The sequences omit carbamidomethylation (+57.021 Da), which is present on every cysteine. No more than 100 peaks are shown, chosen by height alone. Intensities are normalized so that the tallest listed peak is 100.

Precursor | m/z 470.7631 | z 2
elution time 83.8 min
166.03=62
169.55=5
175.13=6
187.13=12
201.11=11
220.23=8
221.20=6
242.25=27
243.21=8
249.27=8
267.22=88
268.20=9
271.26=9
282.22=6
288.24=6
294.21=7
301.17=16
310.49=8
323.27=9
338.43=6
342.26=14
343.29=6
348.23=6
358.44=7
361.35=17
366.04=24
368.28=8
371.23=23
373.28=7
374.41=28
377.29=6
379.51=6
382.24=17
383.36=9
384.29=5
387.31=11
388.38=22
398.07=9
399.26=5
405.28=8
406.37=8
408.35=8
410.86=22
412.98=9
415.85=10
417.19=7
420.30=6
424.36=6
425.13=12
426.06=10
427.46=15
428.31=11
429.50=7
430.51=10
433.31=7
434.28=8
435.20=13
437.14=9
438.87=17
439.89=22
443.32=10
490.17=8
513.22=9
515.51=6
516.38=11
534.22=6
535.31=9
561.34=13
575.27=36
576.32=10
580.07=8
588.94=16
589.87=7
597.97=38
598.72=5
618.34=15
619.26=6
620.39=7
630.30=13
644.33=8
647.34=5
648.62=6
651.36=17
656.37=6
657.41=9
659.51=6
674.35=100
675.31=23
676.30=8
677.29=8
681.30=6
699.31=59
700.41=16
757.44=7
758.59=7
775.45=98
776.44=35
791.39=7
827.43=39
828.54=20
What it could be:
1. IKEGFVTF (0.99)
PTMs: none
Molecular formula: C46H69N9O12
Mass error: +5.4 ppm
Matched intensity: 45%
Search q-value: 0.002
Cleavage: one end was not made by the enzyme
Ions assigned: 166.03 y1, 267.22 y2, 513.22 y4, 699.31 y6, 827.43 y7, 242.25 b2, 371.23 b3, 575.27 b5, 674.35 b6, 775.45 b7, 348.23 y3-18, 681.30 y6-18, 656.37 b6-18, 757.44 b7-18, 576.32 b5 iso1, 675.31 b6 iso1, 700.41 y6 iso1, 776.44 b7 iso1, 828.54 y7 iso1

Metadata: The origin of the sample is Arabidopsis thaliana. Recorded for this sample: strain: Col-0; material: whole seedlings; genotype: wild type; treatment: GFP-Trap pull-down; time: 2 weeks; medium: half-strength MS agar; extract: GFP-Trap co-immunoprecipitate, in-gel trypsin digest. Proteolysis was carried out with trypsin. Mass spectrometer: LTQ Orbitrap Velos. Fragmentation method: CID. MS2 resolution: low (0.5 m/z tolerance).